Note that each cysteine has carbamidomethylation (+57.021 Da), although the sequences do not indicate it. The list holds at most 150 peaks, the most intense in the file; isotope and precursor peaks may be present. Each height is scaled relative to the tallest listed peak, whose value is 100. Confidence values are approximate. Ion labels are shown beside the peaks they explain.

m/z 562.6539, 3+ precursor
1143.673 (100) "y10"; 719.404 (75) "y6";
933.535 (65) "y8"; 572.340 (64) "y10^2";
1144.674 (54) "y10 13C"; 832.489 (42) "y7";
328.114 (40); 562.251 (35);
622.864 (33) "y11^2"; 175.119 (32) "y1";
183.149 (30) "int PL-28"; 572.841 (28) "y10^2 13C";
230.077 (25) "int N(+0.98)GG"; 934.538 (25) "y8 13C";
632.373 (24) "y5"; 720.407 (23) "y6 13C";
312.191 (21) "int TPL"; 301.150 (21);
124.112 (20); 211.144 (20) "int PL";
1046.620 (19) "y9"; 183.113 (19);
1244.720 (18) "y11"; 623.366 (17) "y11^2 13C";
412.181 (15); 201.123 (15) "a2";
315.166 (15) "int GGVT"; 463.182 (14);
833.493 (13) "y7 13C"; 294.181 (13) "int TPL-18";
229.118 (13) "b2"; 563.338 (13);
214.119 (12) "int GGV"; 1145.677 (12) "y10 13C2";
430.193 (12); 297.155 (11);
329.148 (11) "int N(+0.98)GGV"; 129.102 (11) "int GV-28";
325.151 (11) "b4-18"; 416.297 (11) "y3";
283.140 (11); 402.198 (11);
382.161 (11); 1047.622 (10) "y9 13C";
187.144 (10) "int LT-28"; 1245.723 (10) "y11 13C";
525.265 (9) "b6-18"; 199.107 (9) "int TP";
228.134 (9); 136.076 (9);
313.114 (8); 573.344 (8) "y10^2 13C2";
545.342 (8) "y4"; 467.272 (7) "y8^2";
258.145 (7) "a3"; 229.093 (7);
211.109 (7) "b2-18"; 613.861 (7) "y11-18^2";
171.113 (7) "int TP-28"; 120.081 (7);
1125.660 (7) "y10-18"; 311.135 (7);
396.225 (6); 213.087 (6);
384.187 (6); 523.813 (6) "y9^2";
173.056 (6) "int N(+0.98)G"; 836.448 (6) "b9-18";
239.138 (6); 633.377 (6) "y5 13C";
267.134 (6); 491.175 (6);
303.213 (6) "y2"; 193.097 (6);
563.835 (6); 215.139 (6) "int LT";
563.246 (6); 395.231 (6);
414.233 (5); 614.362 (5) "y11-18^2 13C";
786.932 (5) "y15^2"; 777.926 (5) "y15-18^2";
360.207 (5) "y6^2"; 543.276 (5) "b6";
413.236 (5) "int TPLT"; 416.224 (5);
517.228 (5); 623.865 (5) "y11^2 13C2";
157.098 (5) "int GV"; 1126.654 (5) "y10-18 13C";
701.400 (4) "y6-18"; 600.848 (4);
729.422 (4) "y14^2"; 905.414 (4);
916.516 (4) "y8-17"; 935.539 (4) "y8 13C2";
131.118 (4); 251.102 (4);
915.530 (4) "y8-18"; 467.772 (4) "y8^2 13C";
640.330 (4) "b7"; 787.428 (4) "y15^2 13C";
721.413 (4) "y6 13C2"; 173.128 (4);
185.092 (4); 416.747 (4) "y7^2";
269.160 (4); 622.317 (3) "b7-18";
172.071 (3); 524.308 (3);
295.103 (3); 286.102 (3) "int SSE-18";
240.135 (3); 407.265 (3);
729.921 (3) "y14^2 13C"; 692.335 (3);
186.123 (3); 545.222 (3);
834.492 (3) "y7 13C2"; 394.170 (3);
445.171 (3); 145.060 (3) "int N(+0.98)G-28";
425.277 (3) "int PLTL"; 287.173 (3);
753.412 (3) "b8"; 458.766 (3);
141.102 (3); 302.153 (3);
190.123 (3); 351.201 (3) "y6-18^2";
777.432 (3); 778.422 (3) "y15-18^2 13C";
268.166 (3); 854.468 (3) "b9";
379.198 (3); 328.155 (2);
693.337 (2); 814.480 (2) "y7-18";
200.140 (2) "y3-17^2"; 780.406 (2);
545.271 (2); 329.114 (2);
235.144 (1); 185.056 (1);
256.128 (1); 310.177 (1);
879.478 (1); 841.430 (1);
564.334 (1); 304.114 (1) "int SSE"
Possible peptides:
- LN(+0.98)GGVTPLTLSSELKR: 98%
Molecular formula: C73H128N20O25 | Monoisotopic mass: 1684.9360 Da | Matched intensity: 71% | Cleavages seen: 13 of 15 | From protein: Soluble lytic murein transglycosylase SdpA (sdpA, A0A0H3C7P1) | Location: 665-680 | Organism: Caulobacter vibrioides | Neutral mass: 1684.940 Da | Residues the ladder does not order: G3-V5

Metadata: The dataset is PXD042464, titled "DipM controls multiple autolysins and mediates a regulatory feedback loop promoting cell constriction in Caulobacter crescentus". The sample comes from Caulobacter vibrioides. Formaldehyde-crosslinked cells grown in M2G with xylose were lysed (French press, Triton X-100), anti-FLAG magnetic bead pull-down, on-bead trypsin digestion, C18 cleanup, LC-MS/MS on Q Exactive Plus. Sample conditions: strain: NA1000 derivative; material: cells; extract: anti-FLAG co-immunoprecipitation after formaldehyde crosslinking. Digestion of the proteins employed trypsin. Fragment spectra were generated by HCD and measured on Q Exactive Plus.